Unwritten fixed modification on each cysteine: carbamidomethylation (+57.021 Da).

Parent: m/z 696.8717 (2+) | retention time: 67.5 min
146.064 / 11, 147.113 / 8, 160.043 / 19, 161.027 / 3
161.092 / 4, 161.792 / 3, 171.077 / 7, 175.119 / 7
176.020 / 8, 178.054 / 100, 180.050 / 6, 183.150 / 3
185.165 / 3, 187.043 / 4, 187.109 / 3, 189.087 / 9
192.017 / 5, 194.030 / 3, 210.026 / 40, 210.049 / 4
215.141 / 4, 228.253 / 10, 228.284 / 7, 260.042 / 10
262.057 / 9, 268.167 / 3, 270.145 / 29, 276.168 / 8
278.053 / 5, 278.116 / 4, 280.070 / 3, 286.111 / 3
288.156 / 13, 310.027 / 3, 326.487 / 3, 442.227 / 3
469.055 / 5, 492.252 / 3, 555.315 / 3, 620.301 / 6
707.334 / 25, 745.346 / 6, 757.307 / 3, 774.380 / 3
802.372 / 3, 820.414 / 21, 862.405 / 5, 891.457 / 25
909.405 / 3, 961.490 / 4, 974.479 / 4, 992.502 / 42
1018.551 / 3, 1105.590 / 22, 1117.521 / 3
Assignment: TSVLTAISQSETR (prob. 0.50) / TSVITAISQSETR (prob. 0.50)
The sequence fits with Ile and with Leu.
Peak annotations, assuming the first:
146.064 / 11 <?>, 147.113 / 8 <?>, 160.043 / 19 <?>, 161.027 / 3 <?>
161.092 / 4 <a2>, 161.792 / 3 <?>, 171.077 / 7 <b2-H2O>, 175.119 / 7 <y1>
176.020 / 8 <?>, 178.054 / 100 <?>, 180.050 / 6 <?>, 183.150 / 3 <?>
185.165 / 3 <?>, 187.043 / 4 <?>, 187.109 / 3 <internal SV>, 189.087 / 9 <b2>
192.017 / 5 <?>, 194.030 / 3 <?>, 210.026 / 40 <?>, 210.049 / 4 <?>
215.141 / 4 <internal LT>, 228.253 / 10 <?>, 228.284 / 7 <?>, 260.042 / 10 <?>
262.057 / 9 <?>, 268.167 / 3 <?>, 270.145 / 29 <b3-H2O>, 276.168 / 8 <y2>
278.053 / 5 <?>, 278.116 / 4 <?>, 280.070 / 3 <?>, 286.111 / 3 <?>
288.156 / 13 <b3>, 310.027 / 3 <?>, 326.487 / 3 <?>, 442.227 / 3 <?>
469.055 / 5 <?>, 492.252 / 3 <?>, 555.315 / 3 <b6-H2O>, 620.301 / 6 <y5>
707.334 / 25 <y6>, 745.346 / 6 <?>, 757.307 / 3 <?>, 774.380 / 3 <?>
802.372 / 3 <?>, 820.414 / 21 <y7>, 862.405 / 5 <?>, 891.457 / 25 <y8>
909.405 / 3 <?>, 961.490 / 4 <?>, 974.479 / 4 <?>, 992.502 / 42 <y9>
1018.551 / 3 <?>, 1105.590 / 22 <y10>, 1117.521 / 3 <?>

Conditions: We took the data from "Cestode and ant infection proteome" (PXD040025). Species of origin: Temnothorax nylanderi. The protein sample was treated with trypsin for digestion. Data were collected with HCD fragmentation on Q Exactive HF.